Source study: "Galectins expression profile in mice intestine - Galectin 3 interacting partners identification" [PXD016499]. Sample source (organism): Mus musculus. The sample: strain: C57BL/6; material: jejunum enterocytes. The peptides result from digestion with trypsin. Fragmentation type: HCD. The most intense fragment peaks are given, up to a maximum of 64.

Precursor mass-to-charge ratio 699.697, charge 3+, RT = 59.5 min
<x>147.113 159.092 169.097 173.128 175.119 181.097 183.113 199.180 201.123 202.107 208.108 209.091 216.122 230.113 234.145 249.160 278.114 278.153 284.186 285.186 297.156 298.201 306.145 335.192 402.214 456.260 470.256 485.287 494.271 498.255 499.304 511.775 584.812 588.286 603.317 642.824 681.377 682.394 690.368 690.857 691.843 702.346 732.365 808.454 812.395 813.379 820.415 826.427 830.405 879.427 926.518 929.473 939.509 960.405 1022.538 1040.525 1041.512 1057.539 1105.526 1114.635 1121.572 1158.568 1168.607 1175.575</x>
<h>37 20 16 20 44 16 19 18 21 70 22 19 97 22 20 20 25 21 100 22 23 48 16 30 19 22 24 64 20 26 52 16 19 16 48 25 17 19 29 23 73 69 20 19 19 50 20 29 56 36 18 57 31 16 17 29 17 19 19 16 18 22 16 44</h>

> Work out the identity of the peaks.
y1 +K at 147.11, y2 +S at 234.15, y3 +T at 335.19, y4 +Y at 498.26, y6 +GF at 702.35, y7 +Q at 830.41, y8 +V at 929.47, y9 +Q at 1057.54, y10 +T at 1158.57, b4 at 494.27, b7 +FQG at 826.43, b8 +L at 939.51, b8++ at 470.26, b10 +TQ at 1168.61, b10++ at 584.81, y3-H2O++ at 159.09, y7-H2O at 812.40, y7-NH3 at 813.38, b9-H2O at 1022.54, b9-H2O++ at 511.78

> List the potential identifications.
KDHIFQGLTQVQGFYTSK
Probability: 0.99
Lower-ranked matches: nothing close

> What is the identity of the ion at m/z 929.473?
That's y8 at m/z 929.473, in other words the last 8 residues (VQGFYTSK), charge 1+.

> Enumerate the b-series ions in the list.
b4, b7, b8 and b10.